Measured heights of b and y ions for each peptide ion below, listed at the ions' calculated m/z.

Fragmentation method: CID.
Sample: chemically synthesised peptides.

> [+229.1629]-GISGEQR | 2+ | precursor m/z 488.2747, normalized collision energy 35
175.119 [7] y1
287.192 [4] b1
288.640 [2] y5^2+
303.178 [71] y2
400.276 [10] b2
432.220 [2] y3
544.329 [8] b4
576.274 [5] y5
673.372 [100] b5
689.358 [3] y6
801.430 [13] b6

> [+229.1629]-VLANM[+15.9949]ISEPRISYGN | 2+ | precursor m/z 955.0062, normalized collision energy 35
329.239 [11] b1
442.323 [17] b2
513.360 [11] b3
627.403 [17] b4
678.879 [11] b10^2+
735.421 [11] b11^2+
774.438 [11] b5
778.937 [22] b12^2+
790.891 [22] y14^2+
806.416 [100] y7
860.469 [33] b13^2+
887.522 [17] b6
888.979 [22] b14^2+
935.458 [11] y8
974.554 [6] b7
1022.490 [17] y9
1103.597 [61] b8
1282.610 [6] y11
1396.653 [6] y12
1467.690 [11] y13
1580.774 [17] y14

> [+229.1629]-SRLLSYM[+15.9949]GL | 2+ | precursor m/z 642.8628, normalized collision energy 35
548.805 [67] b7^2+
577.315 [33] b8^2+
586.254 [100] y5
586.387 [33] b3

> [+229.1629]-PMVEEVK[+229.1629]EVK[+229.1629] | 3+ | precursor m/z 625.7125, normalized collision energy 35
376.276 [56] y1
458.263 [30] b2
475.344 [44] y2
481.326 [30] y4^2+
530.860 [74] y5^2+
557.332 [26] b3
595.381 [70] y6^2+
604.387 [100] y3
636.375 [22] b7^2+
659.903 [56] y7^2+
686.374 [37] b4
700.897 [100] b8^2+
709.437 [48] y8^2+
750.431 [56] b9^2+
774.957 [22] y9^2+
815.417 [52] b5
914.485 [15] b6
961.645 [11] y4
1318.798 [4] y7

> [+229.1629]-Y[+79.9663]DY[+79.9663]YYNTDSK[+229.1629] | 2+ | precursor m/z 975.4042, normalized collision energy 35
376.276 [17] y1
463.308 [100] y2
473.200 [14] b1
560.280 [3] y7^2+
578.335 [11] y3
588.227 [56] b2
679.382 [20] y4
793.425 [22] y5
831.256 [11] b3
956.489 [18] y6
994.320 [12] b4
1119.552 [12] y7
1157.383 [21] b5
1271.426 [16] b6
1362.582 [34] y8
1372.474 [3] b7
1477.609 [13] y9
1487.501 [77] b8
1574.533 [4] b9

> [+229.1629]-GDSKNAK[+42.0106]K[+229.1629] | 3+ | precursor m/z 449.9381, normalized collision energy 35
188.642 [1] y1^2+
273.694 [17] y2^2+
309.176 [27] b4^2+
366.198 [28] b5^2+
376.276 [100] y1
402.219 [45] b2
430.282 [7] y5^2+
473.798 [4] y6^2+
486.769 [31] b7^2+
489.251 [1] b3
531.311 [2] y7^2+
546.381 [91] y2
617.346 [28] b4
731.389 [16] b5
802.426 [10] b6

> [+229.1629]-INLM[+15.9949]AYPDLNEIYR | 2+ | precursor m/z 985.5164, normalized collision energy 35
338.182 [1] y2
343.254 [9] b1
451.266 [8] y3
457.297 [11] b2
570.381 [17] b3
580.309 [2] y4
694.352 [4] y5
717.417 [9] b4
788.454 [13] b5
807.436 [100] y6
922.463 [3] y7
1019.516 [44] y8
1163.597 [43] b8
1182.579 [19] y9
1253.616 [17] y10
1276.681 [3] b9
1390.724 [1] b10
1400.651 [8] y11
1513.736 [3] y12
1519.766 [5] b11
1627.778 [12] y13
1632.850 [2] b12
1795.914 [4] b13

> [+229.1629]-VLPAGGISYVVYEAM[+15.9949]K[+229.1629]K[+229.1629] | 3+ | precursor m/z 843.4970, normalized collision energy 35
329.239 [15] b1
376.276 [8] y1
442.323 [38] b2
724.456 [8] b6
733.534 [15] y2
951.606 [8] y4
960.039 [8] y13^2+
1044.084 [100] y15^2+
1100.626 [38] y16^2+
1186.703 [46] b10
1243.712 [8] y6

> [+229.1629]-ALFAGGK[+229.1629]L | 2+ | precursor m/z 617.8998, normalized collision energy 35
301.207 [50] b1
302.205 [16] y4^2+
414.291 [50] b2
489.360 [5] y2
546.381 [12] y3
561.360 [100] b3
603.403 [43] y4
632.397 [17] b4
674.440 [42] y5
689.418 [6] b5
746.440 [2] b6
821.508 [34] y6
934.592 [16] y7

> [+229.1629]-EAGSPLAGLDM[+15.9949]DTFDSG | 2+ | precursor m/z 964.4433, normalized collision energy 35
359.213 [10] b1
425.167 [3] y4
430.250 [8] b2
487.271 [6] b3
526.214 [2] y5
574.303 [43] b4
641.241 [6] y6
671.356 [3] b5
784.440 [84] b6
788.277 [57] y7
855.477 [100] b7
903.304 [52] y8
912.499 [25] b8
1016.388 [6] y9
1025.583 [97] b9
1073.409 [54] y10
1140.610 [14] b10
1144.446 [59] y11
1287.645 [13] b11
1354.583 [27] y13
1402.672 [8] b12
1441.615 [3] y14
1498.637 [3] y15
1503.720 [11] b13
1569.674 [5] y16
1650.788 [3] b14